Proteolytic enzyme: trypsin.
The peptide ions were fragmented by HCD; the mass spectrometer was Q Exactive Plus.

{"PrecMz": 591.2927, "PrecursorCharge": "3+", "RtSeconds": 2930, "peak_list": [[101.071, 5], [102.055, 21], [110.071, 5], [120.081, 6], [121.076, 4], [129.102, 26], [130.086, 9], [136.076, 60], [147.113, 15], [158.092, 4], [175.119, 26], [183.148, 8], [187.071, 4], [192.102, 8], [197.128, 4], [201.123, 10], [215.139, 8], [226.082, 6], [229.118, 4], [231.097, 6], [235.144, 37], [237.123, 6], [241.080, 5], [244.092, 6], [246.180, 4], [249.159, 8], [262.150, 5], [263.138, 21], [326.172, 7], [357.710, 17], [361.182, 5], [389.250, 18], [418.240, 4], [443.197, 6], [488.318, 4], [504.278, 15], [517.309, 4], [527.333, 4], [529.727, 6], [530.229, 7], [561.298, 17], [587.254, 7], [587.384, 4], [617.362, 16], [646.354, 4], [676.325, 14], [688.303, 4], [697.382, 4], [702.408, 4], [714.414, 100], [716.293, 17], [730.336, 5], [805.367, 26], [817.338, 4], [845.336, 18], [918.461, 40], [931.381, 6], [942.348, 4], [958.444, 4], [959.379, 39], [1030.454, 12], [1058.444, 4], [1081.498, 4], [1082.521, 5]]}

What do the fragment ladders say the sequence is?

Taking the precursor at m/z 591.2927 with its charge of 3+, we get a neutral mass of 1770.856 Da.

Here is the y series, read from the C-terminus and starting from water plus a proton (19.018):
y1 175.119: +156.101 = R
y3 389.250: +214.131 = a gap consistent with L/I + T
y4 504.278: +115.028 = D
y5 617.362: +113.084 = L/I
y6 714.414: +97.052 = P
Mass difference, last y ion to MH+: 1057.45 = a stretch that the mass alone does not identify

b series | from N-terminus | start H+ (1.007):
b(n) 443.197: +442.190 = a stretch that the mass alone does not identify
b(n) 530.229: +87.032 = S
b(n) 587.254: +57.025 = G
b(n) 716.293: +129.039 = E
b(n) 845.336: +129.043 = E
b(n) 959.379: +114.043 = N
b(n) 1058.444: +99.065 = V

What the steps support is {442.190}SGEENVPLD{214.131}R; they leave the rest open. L is written for L/I.

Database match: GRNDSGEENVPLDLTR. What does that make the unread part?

The gap of 442.190 is GRND, calculated 442.192.
The gap of 214.131 is LT, calculated 214.132.
Total: 1770.850 Da calculated, 1770.856 Da from the precursor.

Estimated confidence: 99%
Fragment ions: 102.055 imm E, 158.092 y1-NH3, 175.119 y1, 326.172 int PLD, 357.710 y6^2+, 389.250 y3, 443.197 b4, 504.278 y4, 529.727 b10^2+, 530.229 b5, 587.254 b6, 617.362 y5, 688.303 a7, 697.382 y6-NH3, 714.414 y6, 716.293 b7, 817.338 a8, 845.336 b8, 931.381 a9, 942.348 b9-NH3, 959.379 b9, 1030.454 a10, 1058.444 b10